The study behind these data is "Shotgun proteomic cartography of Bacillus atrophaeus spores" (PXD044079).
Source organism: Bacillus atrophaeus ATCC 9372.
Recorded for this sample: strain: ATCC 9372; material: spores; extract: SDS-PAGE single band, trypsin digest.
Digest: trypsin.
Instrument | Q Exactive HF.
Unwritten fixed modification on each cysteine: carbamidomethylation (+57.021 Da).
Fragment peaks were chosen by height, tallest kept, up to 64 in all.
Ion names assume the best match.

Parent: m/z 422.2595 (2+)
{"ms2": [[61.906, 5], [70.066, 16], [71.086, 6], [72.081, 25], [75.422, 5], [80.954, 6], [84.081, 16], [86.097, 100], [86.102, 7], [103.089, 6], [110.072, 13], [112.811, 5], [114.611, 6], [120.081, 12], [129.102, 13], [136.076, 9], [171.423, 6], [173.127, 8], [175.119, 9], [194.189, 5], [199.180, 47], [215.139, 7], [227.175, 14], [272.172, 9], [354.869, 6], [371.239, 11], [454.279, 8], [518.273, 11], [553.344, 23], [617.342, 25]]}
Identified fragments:
ion	m/z
immonium P	70.066
immonium V	72.081
immonium L/I	86.097
y1	175.119
a2	199.180
b2	227.175
y2	272.172
y3	371.239
y4-CH4SO	454.279
y4	518.273
y5-CH4SO	553.344
y5	617.342
Candidates:
* LIVM(ox)VPR | 99%
PTMs: oxidation on M4; Error: -0.4 ppm; Share of listed intensity explained: 68%; Cleavages seen: 5 of 6; Order taken from the database: none